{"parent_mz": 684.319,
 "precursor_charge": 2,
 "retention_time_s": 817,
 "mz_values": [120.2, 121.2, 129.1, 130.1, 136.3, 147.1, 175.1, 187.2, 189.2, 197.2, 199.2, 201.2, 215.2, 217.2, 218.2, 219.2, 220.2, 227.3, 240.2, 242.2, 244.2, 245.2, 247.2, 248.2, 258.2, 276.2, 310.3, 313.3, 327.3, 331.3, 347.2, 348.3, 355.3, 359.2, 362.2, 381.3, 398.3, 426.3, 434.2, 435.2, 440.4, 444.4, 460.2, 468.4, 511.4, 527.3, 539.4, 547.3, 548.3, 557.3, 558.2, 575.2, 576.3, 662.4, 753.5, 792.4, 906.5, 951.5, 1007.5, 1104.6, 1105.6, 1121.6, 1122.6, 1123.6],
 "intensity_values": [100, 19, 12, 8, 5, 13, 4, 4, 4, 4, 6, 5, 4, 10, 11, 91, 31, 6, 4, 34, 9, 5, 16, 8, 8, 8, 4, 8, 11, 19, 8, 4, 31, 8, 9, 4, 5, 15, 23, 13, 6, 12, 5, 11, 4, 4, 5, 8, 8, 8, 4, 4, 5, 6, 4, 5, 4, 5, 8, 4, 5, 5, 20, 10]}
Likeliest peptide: FVDTNEDISAEK (almost certain, 99%)
Modified residues: none
Chemical formula: C58H90N14O24
Share of listed intensity explained: 30%
Backbone bonds with an ion: 8 of 11
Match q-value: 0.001
Peptide ends: one end was not made by the enzyme
Ions assigned: 147.1 [y_1], 276.2 [y_2], 347.2 [y_3], 434.2 [y_4], 547.3 [y_5], 662.4 [y_6], 1121.6 [y_10], 247.2 [b_2], 362.2 [b_3], 129.1 [y_1-H2O], 258.2 [y_2-H2O], 444.4 [y_8-H2O++], 219.2 [a_2], 906.5 [a_8]

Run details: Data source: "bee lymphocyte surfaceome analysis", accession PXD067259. The specimen is from Apis mellifera. Proteins were proteolysed with trypsin. The instrument was Orbitrap Exploris 240, and the fragmentation method was HCD. Low-resolution MS/MS; allow 0.5 m/z on fragment masses.